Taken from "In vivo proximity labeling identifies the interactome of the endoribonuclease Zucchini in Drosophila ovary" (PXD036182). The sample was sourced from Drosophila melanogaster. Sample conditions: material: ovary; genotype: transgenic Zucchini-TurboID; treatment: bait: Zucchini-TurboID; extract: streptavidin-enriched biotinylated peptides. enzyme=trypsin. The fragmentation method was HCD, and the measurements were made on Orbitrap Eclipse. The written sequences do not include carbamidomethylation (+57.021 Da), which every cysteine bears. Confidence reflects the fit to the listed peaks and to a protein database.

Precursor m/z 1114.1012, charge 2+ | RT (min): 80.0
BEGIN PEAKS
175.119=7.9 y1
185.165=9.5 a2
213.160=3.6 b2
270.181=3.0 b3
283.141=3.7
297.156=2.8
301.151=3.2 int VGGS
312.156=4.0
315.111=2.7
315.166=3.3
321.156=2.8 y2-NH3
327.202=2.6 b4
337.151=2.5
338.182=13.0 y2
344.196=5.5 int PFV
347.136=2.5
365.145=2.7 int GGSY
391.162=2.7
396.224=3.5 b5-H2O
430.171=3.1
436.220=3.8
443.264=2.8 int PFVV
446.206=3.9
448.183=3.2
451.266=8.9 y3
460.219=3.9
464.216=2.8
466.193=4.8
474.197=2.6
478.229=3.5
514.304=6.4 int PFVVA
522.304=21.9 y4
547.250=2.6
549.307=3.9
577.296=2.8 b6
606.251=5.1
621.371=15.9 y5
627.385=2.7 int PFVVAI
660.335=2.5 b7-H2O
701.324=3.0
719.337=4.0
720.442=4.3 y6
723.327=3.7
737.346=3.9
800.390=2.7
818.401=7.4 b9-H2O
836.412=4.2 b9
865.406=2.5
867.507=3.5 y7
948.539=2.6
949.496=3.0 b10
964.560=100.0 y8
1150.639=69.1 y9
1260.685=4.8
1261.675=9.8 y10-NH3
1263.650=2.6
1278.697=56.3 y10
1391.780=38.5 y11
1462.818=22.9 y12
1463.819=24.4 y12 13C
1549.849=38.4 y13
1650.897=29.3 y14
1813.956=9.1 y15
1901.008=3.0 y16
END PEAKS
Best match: IVGGSYTSALQWPFVVAIYR - 99%
Modifications: none
Elemental formula: C107H159N25O27
Theoretical neutral mass: 2226.1837 Da
Error: +1.8 ppm
Matched intensity: 85%
Bond coverage: 18 of 19
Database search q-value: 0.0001
Protein match: Serine protease ndl (ndl, P98159)
Protein positions: 1145-1164
Taxon: Drosophila melanogaster
Neutral mass: 2226.188 Da
Order not fixed by the main ion series: I1-V2